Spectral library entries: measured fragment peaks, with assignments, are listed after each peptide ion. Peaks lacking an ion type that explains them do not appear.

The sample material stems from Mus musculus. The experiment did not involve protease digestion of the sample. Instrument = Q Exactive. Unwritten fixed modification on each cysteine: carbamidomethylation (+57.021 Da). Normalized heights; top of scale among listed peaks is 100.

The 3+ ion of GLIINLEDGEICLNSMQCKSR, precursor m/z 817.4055
101.071 | 21 = immonium Q
102.055 | 28 = immonium E
104.053 | 18 = immonium M
133.043 | 21 = immonium C(cam)
143.118 | 36 = a2
171.112 | 42 = b2
187.071 | 16 = internal-GE
199.180 | 28 = internal-LI-CO
200.139 | 23 = internal-IN-CO
215.139 | 18 = internal-LE-CO
227.175 | 13 = internal-LI
228.134 | 38 = internal-IN
243.136 | 12 = internal-LE
245.076 | 10 = internal-ED
246.126 | 10 = internal-IC-CO
262.149 | 13 = y2
274.123 | 7 = internal-IC
284.089 | 7 = internal-EDG-H2O
284.196 | 91 = b3
300.155 | 8 = internal-GEI
302.098 | 17 = internal-EDG
341.218 | 17 = internal-IIN
397.281 | 7 = b4
415.184 | 7 = internal-LEDG
431.138 | 7 = internal-EDGE
494.297 | 18 = b5-NH3
550.278 | 14 = y4
678.335 | 16 = y5
791.368 | 7 = y6-H2O
809.371 | 18 = y6
896.409 | 33 = y7
993.423 | 9 = y8-NH3
1010.449 | 35 = y8
1027.461 | 16 = y17^2+
1075.485 | 13 = y18-NH3^2+
1105.524 | 7 = y9-H2O
1123.535 | 35 = y9
1140.546 | 10 = y19^2+
1283.563 | 79 = y10
1396.651 | 46 = y11
1525.696 | 10 = y12
1582.728 | 78 = y13
1697.737 | 44 = y14
1808.773 | 31 = y15-H2O
1826.781 | 70 = y15
1939.857 | 70 = y16
2036.896 | 25 = y17-NH3
2053.915 | 100 = y17
2166.982 | 82 = y18
Confidence: 0.90

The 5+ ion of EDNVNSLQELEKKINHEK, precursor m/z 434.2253
101.071 | 7 = immonium Q
102.055 | 9 = a1
110.071 | 6 = immonium H
129.102 | 47 = y1-H2O
130.086 | 6 = y1-NH3
147.113 | 7 = y1
173.128 | 21 = internal-SL-CO
183.112 | 4 = internal-SL-H2O
201.123 | 13 = internal-SL
227.066 | 10 = b2-H2O
230.077 | 3 = internal-DN
240.098 | 3 = internal-QE-H2O
245.076 | 3 = b2
258.108 | 2 = internal-QE
258.143 | 5 = y2-H2O
276.154 | 3 = y2
341.108 | 19 = b3-H2O
359.118 | 11 = b3
413.217 | 4 = y3
430.191 | 3 = a4
440.175 | 4 = b4-H2O
458.183 | 4 = b4
527.256 | 4 = y4
622.328 | 3 = y5-H2O
625.338 | 5 = y10-H2O^2+
625.832 | 8 = y10-NH3^2+
640.340 | 8 = y5
689.377 | 4 = y11-H2O^2+
750.423 | 3 = y6-H2O
768.433 | 12 = y6
896.532 | 14 = y7
1007.560 | 9 = y8-H2O
1025.560 | 6 = y8
1138.654 | 19 = y9
1249.685 | 8 = y10-H2O
1267.694 | 18 = y10
1378.733 | 100 = y11-NH3
1395.750 | 30 = y11
1508.841 | 9 = y12
1692.892 | 13 = y14-NH3
Confidence: 0.99